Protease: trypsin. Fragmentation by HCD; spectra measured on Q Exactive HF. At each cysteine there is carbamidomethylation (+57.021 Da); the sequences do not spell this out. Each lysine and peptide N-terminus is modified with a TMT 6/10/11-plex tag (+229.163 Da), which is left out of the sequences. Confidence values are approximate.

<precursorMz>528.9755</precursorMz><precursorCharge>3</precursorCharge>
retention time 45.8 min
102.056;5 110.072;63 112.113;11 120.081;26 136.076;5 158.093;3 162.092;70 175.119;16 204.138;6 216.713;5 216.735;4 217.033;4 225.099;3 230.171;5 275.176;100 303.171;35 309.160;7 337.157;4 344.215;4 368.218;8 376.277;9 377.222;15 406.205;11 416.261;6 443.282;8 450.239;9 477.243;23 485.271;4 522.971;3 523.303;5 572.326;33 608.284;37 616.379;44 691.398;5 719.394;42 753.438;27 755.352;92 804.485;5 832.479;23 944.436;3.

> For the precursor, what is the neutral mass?
Using (m/z − 1.00728) × 3, the mass is 1583.905 Da.

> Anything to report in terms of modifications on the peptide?
No modification to report.

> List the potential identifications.
* NVEFIHSLLQR	0.99

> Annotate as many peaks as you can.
{"102.056": "imm. E", "110.072": "imm. H", "120.081": "imm. F", "158.093": "y1-NH3", "175.119": "y1", "225.099": "internal HS", "230.171": "tag ion", "344.215": "b1", "368.218": "y6-H2O(2+)", "377.222": "y6(2+)", "416.261": "y3", "443.282": "b2", "485.271": "b6(2+)", "522.971": "parent-H2O(3+)", "523.303": "parent-NH3(3+)", "572.326": "b3", "616.379": "y5", "691.398": "a4", "719.394": "b4", "753.438": "y6", "804.485": "a5", "832.479": "b5"}

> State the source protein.
DOP1 leucine zipper like protein B (Dop1b, A0ABK0LFK5), residues 1367 to 1377; number of other genes with the same peptide: 1.

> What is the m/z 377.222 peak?
At m/z 377.222 the ion is y6(2+), which denotes the last 6 residues (HSLLQR), charge 2+.

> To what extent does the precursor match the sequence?
The m/z should be 528.9735 in theory, so the error is +3.8 ppm.